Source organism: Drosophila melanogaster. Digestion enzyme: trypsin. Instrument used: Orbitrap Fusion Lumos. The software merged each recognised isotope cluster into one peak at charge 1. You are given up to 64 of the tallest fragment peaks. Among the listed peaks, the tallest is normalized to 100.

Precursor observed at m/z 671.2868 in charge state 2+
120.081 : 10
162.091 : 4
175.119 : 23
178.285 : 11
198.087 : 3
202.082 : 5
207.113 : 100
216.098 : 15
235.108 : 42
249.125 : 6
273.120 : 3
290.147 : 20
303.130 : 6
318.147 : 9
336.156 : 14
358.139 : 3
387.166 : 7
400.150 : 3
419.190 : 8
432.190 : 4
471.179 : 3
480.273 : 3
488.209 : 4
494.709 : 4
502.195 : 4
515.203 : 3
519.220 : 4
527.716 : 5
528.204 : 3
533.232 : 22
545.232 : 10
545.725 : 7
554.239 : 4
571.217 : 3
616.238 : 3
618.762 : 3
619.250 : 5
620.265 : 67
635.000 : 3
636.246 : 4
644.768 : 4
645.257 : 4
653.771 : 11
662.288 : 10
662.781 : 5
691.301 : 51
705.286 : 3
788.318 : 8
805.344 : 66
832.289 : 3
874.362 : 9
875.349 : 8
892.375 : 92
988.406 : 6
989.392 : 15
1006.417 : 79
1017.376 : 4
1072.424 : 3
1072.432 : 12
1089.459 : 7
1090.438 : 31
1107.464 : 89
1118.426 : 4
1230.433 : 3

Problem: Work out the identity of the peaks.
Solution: F immonium (120.081), y1 (175.119), int TN-H2O (198.087), int NS (202.082), a2 (207.113), int TN (216.098), b2 (235.108), int FT (249.125), y2-NH3 (273.120), y2 (290.147), int TNS (303.130), b3-H2O (318.147), b3 (336.156), y3 (419.190), b4-H2O (432.190), y9-H2O²⁺ (494.709), b5-H2O (519.220), y4 (533.232), y10-H2O²⁺ (545.232), y10-NH3²⁺ (545.725), y10²⁺ (554.239), y11-H2O²⁺ (618.762), y5 (620.265), precursor-H2O²⁺ (662.288), precursor-NH3²⁺ (662.781), y6 (691.301), b7-NH3 (705.286), y7-NH3 (788.318), y7 (805.344), y8-H2O (874.362), y8-NH3 (875.349), y8 (892.375), y9-H2O (988.406), y9-NH3 (989.392), y9 (1006.417), y10-H2O (1089.459), y10-NH3 (1090.438), y10 (1107.464)

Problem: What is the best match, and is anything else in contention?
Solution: SFTNSNASNEDR (prob. 99%)

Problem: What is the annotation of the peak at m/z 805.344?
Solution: That's y7 at m/z 805.344, in other words the last 7 residues (NASNEDR), charge 1+.

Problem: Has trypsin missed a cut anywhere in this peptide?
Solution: None.

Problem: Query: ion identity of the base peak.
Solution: Peak at m/z 207.113, assigned a2: the first 2 residues (SF), charge 1+, minus CO.